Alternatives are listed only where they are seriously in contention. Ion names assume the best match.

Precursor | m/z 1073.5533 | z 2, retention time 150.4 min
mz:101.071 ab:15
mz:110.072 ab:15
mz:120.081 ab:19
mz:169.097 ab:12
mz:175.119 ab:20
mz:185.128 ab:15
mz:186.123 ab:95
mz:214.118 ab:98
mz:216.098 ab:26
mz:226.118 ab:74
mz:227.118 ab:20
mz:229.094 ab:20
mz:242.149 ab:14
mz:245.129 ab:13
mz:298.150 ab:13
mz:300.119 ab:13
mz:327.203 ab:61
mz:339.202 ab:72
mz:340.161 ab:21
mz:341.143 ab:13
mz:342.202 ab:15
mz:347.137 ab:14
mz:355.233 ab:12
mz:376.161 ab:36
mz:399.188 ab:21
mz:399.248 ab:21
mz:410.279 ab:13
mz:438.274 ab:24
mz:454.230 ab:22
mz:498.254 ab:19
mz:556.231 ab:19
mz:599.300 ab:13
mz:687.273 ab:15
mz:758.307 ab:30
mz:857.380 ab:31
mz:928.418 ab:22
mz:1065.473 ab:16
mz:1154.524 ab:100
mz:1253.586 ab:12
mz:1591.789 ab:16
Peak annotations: 298.150 [y_3] | 599.300 [y_6] | 1154.524 [y_13] | 1253.586 [y_14] | 1591.789 [y_17] | 214.118 [b_2] | 327.203 [b_3] | 186.123 [a_2] | 216.098 [GAS internal] | 242.149 [AVA internal] | 339.202 [PQL internal] | 340.161 [PGGGA internal] | 341.143 [DPQ internal] | 342.202 [LLD internal] | 438.274 [PQLV internal] | 454.230 [LDPQ internal] | 101.071 [immonium Q] | 110.072 [immonium H]
Likeliest peptide: NVLLDPQLVPGGGASEMAVAHA [strong, 90%]
PTMs: none | Precursor error: +1.5 ppm | Matched intensity: 58% | Cleavages seen: 7 of 21 | Species: Homo sapiens | Neutral mass: 2145.092 Da

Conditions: Sampled organism(s): Homo sapiens. The sample: material: breast tumour tissue (FFPE) spiked with super-SILAC mix. Spectra were acquired by HCD fragmentation.